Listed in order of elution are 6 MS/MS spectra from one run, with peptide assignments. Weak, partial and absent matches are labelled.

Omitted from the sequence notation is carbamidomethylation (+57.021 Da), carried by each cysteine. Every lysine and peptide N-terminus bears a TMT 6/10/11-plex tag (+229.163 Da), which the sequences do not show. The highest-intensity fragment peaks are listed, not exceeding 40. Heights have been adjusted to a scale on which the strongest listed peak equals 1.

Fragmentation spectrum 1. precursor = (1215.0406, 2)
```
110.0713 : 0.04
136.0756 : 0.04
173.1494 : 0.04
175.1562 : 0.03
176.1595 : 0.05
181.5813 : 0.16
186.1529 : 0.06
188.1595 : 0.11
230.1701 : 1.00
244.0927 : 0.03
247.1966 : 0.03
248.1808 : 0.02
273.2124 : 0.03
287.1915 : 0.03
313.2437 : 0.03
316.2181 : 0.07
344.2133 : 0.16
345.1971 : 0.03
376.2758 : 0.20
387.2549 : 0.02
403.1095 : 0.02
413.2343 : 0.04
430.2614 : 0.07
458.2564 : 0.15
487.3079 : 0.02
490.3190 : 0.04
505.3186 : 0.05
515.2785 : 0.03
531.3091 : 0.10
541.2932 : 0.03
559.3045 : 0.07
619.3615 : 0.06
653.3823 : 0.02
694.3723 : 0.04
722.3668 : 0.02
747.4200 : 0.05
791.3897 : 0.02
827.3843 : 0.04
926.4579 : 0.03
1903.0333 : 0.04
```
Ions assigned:
- 376.2758: y1 +K
- 505.3186: y2 +E
- 619.3615: y3 +N
- 747.4200: y4 +Q
- 344.2133: b1 +N
- 458.2564: b2 +N
- 559.3045: b3 +T
- 722.3668: b4 +Y
- 487.3079: y2-H2O
- 541.2932: b3-H2O
- 791.3897: b5-H3PO4
- 316.2181: a1
- 430.2614: a2
- 531.3091: a3
- 694.3723: a4
- 403.1095: int GDDD
- 136.0756: imm. Y
- 230.1701: tag ion
Sequences that fit: {"NNTYS[+79.9663]YGDDDQVQNEK via the M+1 peak": "60%", "NNTYSY[+79.9663]GDDDQVQNEK via the M+1 peak": "35%"}
The fragments leave the site open.

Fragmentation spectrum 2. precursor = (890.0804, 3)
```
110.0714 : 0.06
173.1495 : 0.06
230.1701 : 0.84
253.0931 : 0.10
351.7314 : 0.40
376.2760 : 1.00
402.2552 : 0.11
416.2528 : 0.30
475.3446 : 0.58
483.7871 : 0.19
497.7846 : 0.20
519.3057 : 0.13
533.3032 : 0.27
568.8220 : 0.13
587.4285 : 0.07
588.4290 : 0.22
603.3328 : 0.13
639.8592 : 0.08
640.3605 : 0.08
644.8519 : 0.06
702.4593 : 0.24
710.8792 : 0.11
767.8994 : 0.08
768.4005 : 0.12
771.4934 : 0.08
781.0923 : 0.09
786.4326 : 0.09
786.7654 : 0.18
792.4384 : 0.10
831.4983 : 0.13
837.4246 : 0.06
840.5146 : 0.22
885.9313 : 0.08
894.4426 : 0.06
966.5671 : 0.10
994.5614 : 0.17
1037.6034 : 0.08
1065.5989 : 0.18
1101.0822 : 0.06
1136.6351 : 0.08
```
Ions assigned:
- 376.2760: y1 +K
- 475.3446: y2 +V
- 588.4290: y3 +L
- 587.4285: b1 +K
- 702.4593: b2 +D
- 351.7314: b2^2+
- 831.4983: b3 +E
- 416.2528: b3^2+
- 994.5614: b4 +Y
- 497.7846: b4^2+
- 1065.5989: b5 +A
- 533.3032: b5^2+
- 1136.6351: b6 +A
- 568.8220: b6^2+
- 771.4934: y5-H3PO4
- 603.3328: b7-H3PO4^2+
- 710.8792: b9-H3PO4^2+
- 767.8994: b10-H3PO4^2+
- 966.5671: a4
- 1037.6034: a5
- 230.1701: tag ion
- 768.4005: b10-H3PO4^2+ iso1
Sequences that fit: {"KDEYAAS[+79.9663]TNNS[+79.9663]S[+79.9663]NLVK": "95%"}

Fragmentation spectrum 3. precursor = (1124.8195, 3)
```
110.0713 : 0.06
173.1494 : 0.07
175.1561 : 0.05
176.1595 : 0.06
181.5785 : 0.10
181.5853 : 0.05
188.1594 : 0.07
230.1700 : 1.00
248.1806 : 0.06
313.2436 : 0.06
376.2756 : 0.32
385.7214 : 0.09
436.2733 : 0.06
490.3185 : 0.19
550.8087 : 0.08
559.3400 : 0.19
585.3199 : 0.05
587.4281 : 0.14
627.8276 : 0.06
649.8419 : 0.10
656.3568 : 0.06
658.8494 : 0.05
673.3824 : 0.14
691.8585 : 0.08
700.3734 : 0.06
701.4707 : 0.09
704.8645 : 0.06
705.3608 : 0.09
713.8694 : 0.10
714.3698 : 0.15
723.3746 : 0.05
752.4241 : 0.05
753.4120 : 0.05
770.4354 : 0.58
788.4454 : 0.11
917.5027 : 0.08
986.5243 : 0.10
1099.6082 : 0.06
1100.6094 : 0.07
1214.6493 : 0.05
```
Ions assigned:
- 376.2756: y1 +K
- 490.3185: y2 +N
- 587.4281: b1 +K
- 701.4707: b2 +N
- 559.3400: y3-H3PO4
- 673.3824: y4-H3PO4
- 770.4354: y5-H3PO4
- 385.7214: y5-H3PO4^2+
- 917.5027: y6-H3PO4
- 436.2733: b4-H3PO4^2+
- 1100.6094: b6-H3PO4
- 550.8087: b6-H3PO4^2+
- 230.1700: tag ion
Sequences that fit: {"KNTS[+79.9663]NDS[+79.9663]EQINNNLS[+79.9663]FPNS[+79.9663]NK": "60%", "KNT[+79.9663]SNDS[+79.9663]EQINNNLS[+79.9663]FPNS[+79.9663]NK": "35%"}
The fragments leave the site open.

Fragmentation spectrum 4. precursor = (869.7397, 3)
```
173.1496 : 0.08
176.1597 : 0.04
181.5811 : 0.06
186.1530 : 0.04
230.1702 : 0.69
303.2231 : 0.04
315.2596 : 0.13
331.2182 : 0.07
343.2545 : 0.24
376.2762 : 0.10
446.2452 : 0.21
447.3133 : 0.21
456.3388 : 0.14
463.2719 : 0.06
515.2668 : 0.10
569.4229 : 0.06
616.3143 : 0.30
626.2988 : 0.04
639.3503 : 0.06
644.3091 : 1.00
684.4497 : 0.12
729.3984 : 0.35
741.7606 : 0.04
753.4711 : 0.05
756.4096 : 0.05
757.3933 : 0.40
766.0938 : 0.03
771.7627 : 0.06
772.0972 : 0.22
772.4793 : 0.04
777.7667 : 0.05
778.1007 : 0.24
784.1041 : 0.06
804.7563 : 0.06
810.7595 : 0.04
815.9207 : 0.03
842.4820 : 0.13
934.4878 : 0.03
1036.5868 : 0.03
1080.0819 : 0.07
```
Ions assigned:
- 376.2762: y1 +K
- 447.3133: y2 +A
- 343.2545: b1 +I
- 456.3388: b2 +I
- 569.4229: b3 +L
- 684.4497: b4 +D
- 639.3503: y7-H3PO4^2+
- 753.4711: b5-H3PO4
- 315.2596: a1
- 230.1702: tag ion
Sequences that fit: {"IILDS[+79.9663]VS[+79.9663]DKECS[+79.9663]DAK": "98%"}

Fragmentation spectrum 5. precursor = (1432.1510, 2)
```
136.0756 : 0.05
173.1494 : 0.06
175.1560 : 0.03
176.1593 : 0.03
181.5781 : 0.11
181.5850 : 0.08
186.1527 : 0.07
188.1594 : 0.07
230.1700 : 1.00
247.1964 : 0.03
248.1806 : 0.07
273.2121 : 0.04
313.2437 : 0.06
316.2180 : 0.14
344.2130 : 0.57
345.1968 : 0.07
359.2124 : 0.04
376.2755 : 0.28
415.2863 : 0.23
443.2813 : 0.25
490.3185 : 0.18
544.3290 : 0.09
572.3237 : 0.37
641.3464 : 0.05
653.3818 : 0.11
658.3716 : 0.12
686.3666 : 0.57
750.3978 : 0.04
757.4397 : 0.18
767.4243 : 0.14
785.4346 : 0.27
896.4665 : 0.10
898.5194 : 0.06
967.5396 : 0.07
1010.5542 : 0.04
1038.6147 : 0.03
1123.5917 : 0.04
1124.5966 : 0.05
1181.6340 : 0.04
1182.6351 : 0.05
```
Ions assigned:
- 376.2755: y1 +K
- 490.3185: y2 +N
- 653.3818: y3 +Y
- 767.4243: y4 +N
- 896.4665: y5 +E
- 1123.5917: y7 +NI
- 344.2130: b1 +N
- 443.2813: b2 +V
- 572.3237: b3 +E
- 686.3666: b4 +N
- 785.4346: b5 +V
- 898.5194: b6 +I
- 750.3978: y4-NH3
- 967.5396: b7-H3PO4
- 1181.6340: b9-H3PO4
- 316.2180: a1
- 415.2863: a2
- 544.3290: a3
- 658.3716: a4
- 757.4397: a5
- 136.0756: imm. Y
- 230.1700: tag ion
- 1124.5966: y7 iso1
- 1182.6351: b9-H3PO4 iso1
Sequences that fit: {"NVENVIS[+79.9663]VDT[+79.9663]S[+79.9663]INIENYNK": "98%"}

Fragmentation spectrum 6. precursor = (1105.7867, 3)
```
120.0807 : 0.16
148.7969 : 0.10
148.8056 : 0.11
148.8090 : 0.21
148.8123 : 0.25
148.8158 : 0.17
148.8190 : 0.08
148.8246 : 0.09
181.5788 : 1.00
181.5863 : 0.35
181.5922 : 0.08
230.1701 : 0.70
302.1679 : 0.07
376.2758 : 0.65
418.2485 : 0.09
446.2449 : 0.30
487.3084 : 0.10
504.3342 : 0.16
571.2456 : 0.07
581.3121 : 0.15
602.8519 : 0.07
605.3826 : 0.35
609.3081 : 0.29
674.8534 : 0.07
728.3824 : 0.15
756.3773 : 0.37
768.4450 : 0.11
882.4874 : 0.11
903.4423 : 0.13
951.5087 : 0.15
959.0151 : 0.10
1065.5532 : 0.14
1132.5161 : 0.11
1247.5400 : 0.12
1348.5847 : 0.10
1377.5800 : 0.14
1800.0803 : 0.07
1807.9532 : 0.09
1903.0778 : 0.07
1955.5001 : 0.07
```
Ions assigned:
- 376.2758: y1 +K
- 504.3342: y2 +Q
- 605.3826: y3 +T
- 768.4450: y4 +Y
- 882.4874: y5 +N
- 446.2449: b2 +ES
- 609.3081: b3 +Y
- 756.3773: b4 +F
- 903.4423: b5 +F
- 1132.5161: b7 +ND
- 1247.5400: b8 +D
- 487.3084: y2-NH3
- 951.5087: y6-H3PO4
- 1065.5532: y7-H3PO4
- 418.2485: a2
- 581.3121: a3
- 728.3824: a4
- 120.0807: imm. F
- 230.1701: tag ion
Sequences that fit: {"ESYFFNDDEIS[+79.9663]DTS[+79.9663]LNS[+79.9663]NYTQK": "40%", "ESYFFNDDEIS[+79.9663]DT[+79.9663]SLNS[+79.9663]NYTQK": "35%", "ESYFFNDDEISDT[+79.9663]S[+79.9663]LNS[+79.9663]NYTQK": "25%"}
The fragments leave the site open.

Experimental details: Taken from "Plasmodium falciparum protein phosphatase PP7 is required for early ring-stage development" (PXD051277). This sample is of Plasmodium falciparum 3D7 origin. Sample conditions: strain: 3D7 DiCre PP7-HA:loxP; material: schizonts (saponin-lysed parasite pellet); medium: RPMI 1640 with Albumax II in human erythrocytes; extract: SMOAC phosphopeptide enrichment, basic reversed-phase fractionation; tmt channels: vehicle (DMSO) vs rapamycin-induced PP7 disruption, 5 each; fraction: fraction 4. Digestion of the proteins employed trypsin. The mass spectrometer used was Orbitrap Eclipse, with HCD as the fragmentation method.